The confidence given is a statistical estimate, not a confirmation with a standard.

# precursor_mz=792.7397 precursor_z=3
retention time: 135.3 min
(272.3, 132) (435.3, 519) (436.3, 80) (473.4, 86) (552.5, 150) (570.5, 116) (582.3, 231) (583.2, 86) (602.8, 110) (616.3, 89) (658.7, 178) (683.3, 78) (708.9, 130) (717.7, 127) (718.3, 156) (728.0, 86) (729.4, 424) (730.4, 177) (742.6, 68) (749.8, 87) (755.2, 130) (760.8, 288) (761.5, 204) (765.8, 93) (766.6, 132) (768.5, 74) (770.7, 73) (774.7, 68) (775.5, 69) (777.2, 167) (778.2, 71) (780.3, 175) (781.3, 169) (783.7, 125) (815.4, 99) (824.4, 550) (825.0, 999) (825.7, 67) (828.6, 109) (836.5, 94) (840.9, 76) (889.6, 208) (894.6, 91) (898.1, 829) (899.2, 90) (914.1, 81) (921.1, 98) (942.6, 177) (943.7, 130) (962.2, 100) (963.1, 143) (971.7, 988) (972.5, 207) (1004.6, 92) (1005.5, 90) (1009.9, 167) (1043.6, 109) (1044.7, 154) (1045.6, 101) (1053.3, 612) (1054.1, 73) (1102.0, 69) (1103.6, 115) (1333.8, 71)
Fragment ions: y2 (272.3); y3 (435.3); y3 isotope (436.3); b3-H2O or b8(2+) (552.5); b3 (570.5); y4 (582.3); y4 isotope (583.2); b9(2+) (602.8); b11-H2O(2+) (708.9); y5 (729.4); y5 isotope (730.4); b13-H2O(2+) (815.4); b13(2+) (824.4); y6 (828.6); b6 (889.6); b14(2+) (898.1); y7 (942.6); y7 isotope (943.7); b15(2+) (971.7); b7 (1004.6); y8 (1043.6); b16(2+) (1053.3); b8 (1103.6); b10 (1333.8)
Plausible peptides:
- (+229.16)-QLVTSMDVTETNVFFYPR (99%)
Modified residues: a TMT 6/10/11-plex tag on the N-terminus; Chemical formula: C105[13C]4H167N24[15N]O32S; Precursor error: -2.6 ppm; Share of listed intensity explained: 53%; Bonds covered: 12 of 17; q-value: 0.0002; Source protein: Protein transport protein Sec24C (SEC24C, P53992); Location: 933-950; Species: Homo sapiens; Precursor neutral mass: 2375.197 Da

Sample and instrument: The analysed material came from Homo sapiens. Protease: trypsin. Measured on Orbitrap Fusion Lumos (CID). The fragment scans are low resolution (about ±0.5 m/z).